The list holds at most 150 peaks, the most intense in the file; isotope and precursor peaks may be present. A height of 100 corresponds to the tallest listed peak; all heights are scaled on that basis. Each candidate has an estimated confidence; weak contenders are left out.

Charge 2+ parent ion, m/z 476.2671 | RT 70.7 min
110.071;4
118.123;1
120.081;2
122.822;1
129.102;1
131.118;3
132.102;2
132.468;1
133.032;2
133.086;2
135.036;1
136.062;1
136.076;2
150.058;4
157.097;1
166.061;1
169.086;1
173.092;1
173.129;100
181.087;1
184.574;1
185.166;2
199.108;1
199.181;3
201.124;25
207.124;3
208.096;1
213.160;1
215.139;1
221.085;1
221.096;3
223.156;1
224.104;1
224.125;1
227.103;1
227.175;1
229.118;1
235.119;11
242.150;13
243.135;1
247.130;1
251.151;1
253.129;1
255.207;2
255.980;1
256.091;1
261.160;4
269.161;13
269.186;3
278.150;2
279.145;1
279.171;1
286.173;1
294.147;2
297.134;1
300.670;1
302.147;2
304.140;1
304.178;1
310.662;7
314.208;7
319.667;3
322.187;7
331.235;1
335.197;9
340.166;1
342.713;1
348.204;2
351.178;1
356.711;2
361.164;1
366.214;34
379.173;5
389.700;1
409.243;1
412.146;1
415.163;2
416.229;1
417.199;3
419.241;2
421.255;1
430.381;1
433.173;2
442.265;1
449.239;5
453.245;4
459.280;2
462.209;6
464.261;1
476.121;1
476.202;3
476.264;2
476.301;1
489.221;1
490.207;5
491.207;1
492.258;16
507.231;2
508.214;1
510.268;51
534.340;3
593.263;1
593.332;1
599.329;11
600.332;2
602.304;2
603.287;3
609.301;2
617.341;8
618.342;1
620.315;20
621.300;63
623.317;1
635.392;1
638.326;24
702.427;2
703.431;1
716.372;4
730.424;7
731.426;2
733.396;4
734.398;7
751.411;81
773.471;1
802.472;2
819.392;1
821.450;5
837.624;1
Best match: SLLQGSPHL, 0.99
Modifications: none
Elemental formula: C42H70N12O13
Precursor error: +1.2 ppm
Bonds covered: 7 of 8
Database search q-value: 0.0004
Protein match: Putative transcription factor Ovo-like 1 (OVOL1, O14753)
Location: 259-267
Protein's organism: Homo sapiens
Stretches of unproven order: S1-L2
Interpreted peaks:
| m/z | ion |
|---|---|
| 132.102 | y1 +L |
| 269.161 | y2 +H |
| 366.214 | y3 +P |
| 453.245 | y4 +S |
| 510.268 | y5 +G |
| 638.326 | y6 +Q |
| 319.667 | y6++ |
| 751.411 | y7 +L |
| 201.124 | b2 +SL |
| 314.208 | b3 +L |
| 442.265 | b4 +Q |
| 251.151 | y2-H2O |
| 348.204 | y3-H2O |
| 492.258 | y5-H2O |
| 620.315 | y6-H2O |
| 621.300 | y6-NH3 |
| 310.662 | y6-H2O++ |
| 733.396 | y7-H2O |
| 173.129 | a2 |
| 476.264 | precursor++ |
| 199.181 | int(LL-CO) |
| 207.124 | int(PH-CO) |
| 227.175 | int(LL) |
| 235.119 | int(PH) |
| 242.150 | int(LQ) |
| 379.173 | int(GSPH) |
| 110.071 | imm H |

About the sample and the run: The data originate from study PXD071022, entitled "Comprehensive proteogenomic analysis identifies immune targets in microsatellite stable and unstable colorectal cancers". Species: Homo sapiens. Sample details: material: primary tumor tissue (colon); clinical group: colorectal adenocarcinoma; extract: HLA class I peptides (W6/32 immunoprecipitation). No protease digestion was performed before the peptides were measured. MS instrument: Orbitrap Ascend.